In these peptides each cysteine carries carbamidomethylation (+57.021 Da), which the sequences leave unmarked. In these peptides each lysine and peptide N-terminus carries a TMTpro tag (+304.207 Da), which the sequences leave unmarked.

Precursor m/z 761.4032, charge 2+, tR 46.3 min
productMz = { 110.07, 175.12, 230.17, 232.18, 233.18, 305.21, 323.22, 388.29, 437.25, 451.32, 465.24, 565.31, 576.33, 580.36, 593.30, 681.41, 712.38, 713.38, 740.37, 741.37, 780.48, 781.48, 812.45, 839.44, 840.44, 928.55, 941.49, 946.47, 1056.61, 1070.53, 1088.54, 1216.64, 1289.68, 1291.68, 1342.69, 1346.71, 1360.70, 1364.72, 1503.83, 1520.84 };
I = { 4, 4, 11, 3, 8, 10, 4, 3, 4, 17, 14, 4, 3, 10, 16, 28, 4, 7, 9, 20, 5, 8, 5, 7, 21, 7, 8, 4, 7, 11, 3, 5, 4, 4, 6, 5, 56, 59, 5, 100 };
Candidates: unidentified
Neutral mass: 1520.792 Da

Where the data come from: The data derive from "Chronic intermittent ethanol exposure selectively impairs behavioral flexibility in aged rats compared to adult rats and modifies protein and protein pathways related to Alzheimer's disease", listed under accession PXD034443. Species of origin: Rattus norvegicus. Sample conditions: material: hippocampus; time: aged (70 weeks old at start); tmt mix: ethanol gavage and water gavage rats; fraction: 17. The digestion used trypsin. Measured on Q Exactive HF.